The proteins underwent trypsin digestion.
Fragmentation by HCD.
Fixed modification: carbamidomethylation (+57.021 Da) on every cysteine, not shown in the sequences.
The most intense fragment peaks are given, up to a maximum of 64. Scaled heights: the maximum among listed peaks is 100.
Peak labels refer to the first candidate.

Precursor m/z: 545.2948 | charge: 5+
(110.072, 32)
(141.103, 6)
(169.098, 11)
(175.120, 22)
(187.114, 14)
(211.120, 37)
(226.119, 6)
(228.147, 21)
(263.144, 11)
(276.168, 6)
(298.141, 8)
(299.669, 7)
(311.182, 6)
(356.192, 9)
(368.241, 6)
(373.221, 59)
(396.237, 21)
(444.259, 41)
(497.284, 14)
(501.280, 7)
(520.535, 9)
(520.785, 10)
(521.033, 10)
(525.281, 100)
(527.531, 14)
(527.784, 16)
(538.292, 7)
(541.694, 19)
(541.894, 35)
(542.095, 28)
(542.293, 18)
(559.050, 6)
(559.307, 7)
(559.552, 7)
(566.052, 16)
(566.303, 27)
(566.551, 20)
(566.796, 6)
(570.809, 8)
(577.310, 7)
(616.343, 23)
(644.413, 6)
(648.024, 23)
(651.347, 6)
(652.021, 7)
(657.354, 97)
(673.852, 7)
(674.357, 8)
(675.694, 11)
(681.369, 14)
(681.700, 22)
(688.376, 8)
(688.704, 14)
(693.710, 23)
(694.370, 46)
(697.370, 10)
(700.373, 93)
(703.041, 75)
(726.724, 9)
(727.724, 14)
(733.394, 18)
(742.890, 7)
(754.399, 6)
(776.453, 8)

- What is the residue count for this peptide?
  The peptide is 25 residues long.

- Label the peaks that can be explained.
  - 175.120: y1
- 276.168: y2
- 373.221: y3
- 187.114: y3 2+
- 444.259: y4
- 616.343: y6
- 538.292: y14 3+
- 700.373: y19 3+
- 733.394: y20 3+
- 228.147: b2
- 396.237: b4
- 525.281: b5
- 263.144: b5 2+
- 681.369: b7
- 742.890: b14 2+
- 657.354: b18 3+
- 703.041: b19 3+
- 726.724: b20 3+
- 356.192: y3-NH3
- 299.669: y6-H2O 2+
- 211.120: b2-NH3
- 368.241: a4
- 497.284: a5
- 541.694: prec-H2O 5+
- 541.894: prec-NH3 5+
- 141.103: PA-CO internal
- 169.098: PA internal
- 298.141: PAE internal
- 110.072: immonium H
- 542.095: prec-NH3 5+ M+1
- 542.293: prec-NH3 5+ M+2

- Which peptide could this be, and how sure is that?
  ARPAEVGGMQLRFARLSEHATAPTR, 0.99